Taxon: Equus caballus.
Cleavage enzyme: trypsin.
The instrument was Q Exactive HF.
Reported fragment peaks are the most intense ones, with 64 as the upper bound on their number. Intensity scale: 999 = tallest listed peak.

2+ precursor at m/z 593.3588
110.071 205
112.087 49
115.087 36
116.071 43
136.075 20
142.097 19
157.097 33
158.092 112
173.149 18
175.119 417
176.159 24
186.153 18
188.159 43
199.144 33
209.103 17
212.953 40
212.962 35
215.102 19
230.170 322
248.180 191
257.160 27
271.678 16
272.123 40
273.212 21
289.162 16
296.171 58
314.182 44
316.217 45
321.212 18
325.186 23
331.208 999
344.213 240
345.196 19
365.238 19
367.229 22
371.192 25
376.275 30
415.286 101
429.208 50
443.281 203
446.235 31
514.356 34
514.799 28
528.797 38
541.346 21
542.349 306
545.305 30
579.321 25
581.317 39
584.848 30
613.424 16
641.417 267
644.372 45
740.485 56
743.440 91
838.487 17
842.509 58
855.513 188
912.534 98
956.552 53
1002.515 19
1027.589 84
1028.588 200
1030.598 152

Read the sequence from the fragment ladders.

Neutral precursor mass: 1184.703 Da, from m/z 593.3588 at charge 2+.

Start at 19.018 (water plus a proton) and follow the y series from the C-terminus:
y1 175.119: +156.101 = R
y ion 331.208: +156.089 = a gap (could be R, or G + V, in either order)
y ion 446.235: +115.027 = D
y ion 545.305: +99.070 = V
y ion 644.372: +99.067 = V
y ion 743.440: +99.068 = V
y ion 842.509: +99.069 = V
From the final y ion to the full peptide (MH+): 343.20 = N with the terminal +229.16

b-ion series, N-terminus onward, starting at 1.007 (a proton):
b1 344.213: +343.206 = N with the terminal +229.16
b2 443.281: +99.068 = V
b3 542.349: +99.068 = V
b4 641.417: +99.068 = V
b5 740.485: +99.068 = V
b6 855.513: +115.028 = D
b7 912.534: +57.021 = G
The gap from the last b ion to the whole peptide (MH+, less water) is 255.17, which corresponds to a gap (could be R + V, in either order)

The complement of y 175.119 lies 99.06 from b 912.534: V

The matched peptide is [TMT6plex]-NVVVVDGVR, calculated mass 1184.708 Da.

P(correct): 99%
Ion assignments: {"y1": 175.119, "y3": 331.208, "y4": 446.235, "y5": 545.305, "y6": 644.372, "y7": 743.440, "y8": 842.509, "b1": 344.213, "b2": 443.281, "b3": 542.349, "b4": 641.417, "b5": 740.485, "b6": 855.513, "b7": 912.534, "y1-NH3": 158.092, "y2-NH3": 257.160, "y3-NH3": 314.182, "y4-NH3": 429.208, "b6-NH3": 838.487, "a1": 316.217, "a2": 415.286, "a3": 514.356, "a4": 613.424, "p-NH3(2+)": 584.848, "GV internal": 157.097, "VV internal": 199.144, "VD internal": 215.102, "VDG internal": 272.123, "VVDG internal": 371.192, "Imm-R-NH3": 112.087, "cleaved tag": 230.170}